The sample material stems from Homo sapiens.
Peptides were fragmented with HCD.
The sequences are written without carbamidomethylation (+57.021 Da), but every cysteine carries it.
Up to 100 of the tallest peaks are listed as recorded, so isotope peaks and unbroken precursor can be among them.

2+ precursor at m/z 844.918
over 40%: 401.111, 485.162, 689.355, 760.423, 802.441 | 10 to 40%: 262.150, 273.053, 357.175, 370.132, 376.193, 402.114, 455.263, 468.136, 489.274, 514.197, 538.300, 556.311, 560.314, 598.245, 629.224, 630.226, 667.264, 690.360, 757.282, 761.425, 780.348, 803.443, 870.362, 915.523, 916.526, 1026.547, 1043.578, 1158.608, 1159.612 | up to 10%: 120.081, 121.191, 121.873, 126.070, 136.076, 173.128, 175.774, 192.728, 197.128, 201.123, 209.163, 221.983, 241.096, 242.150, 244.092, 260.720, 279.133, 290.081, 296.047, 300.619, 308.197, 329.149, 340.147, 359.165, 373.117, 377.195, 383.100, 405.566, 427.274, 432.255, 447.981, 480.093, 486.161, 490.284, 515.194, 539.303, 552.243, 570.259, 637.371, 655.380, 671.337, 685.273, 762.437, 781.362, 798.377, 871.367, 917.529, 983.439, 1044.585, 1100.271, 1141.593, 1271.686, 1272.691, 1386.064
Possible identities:
1. CEQLDQLIEALNSR [99%]
PTMs: only the fixed ones; Elemental formula: C69H117N21O26S; Theoretical neutral mass: 1687.8199 Da; Share of listed intensity explained: 60%; Backbone bonds with an ion: 11 of 13; Taxon: Homo sapiens; Measured neutral mass: 1687.821 Da
Fragment matches: y2 = 262.150, y3 = 376.193, y4 = 489.274, y5 = 560.314, y6 = 689.355, y7 = 802.441, y8 = 915.523, y9 = 1043.578, y10 = 1158.608, y11 = 1271.686, b2 = 290.081, y3-NH3 = 359.165, y6-H2O = 671.337, y9-NH3 = 1026.547, y10-NH3 = 1141.593, b3-NH3 = 401.111, b4-NH3 = 514.197, b5-NH3 = 629.224, b6-NH3 = 757.282, b7-NH3 = 870.362, b8-NH3 = 983.439, internal-QL = 242.150, internal-DQ = 244.092, internal-QLD = 357.175, y3+i = 377.195, b3-NH3+i = 402.114, b5-NH3+i = 630.226, y6+i = 690.360, y7+i = 803.443, b7-NH3+i = 871.367, y8+i = 916.526, y8+2i = 917.529, y9+i = 1044.585, y10+i = 1159.612, y11+i = 1272.691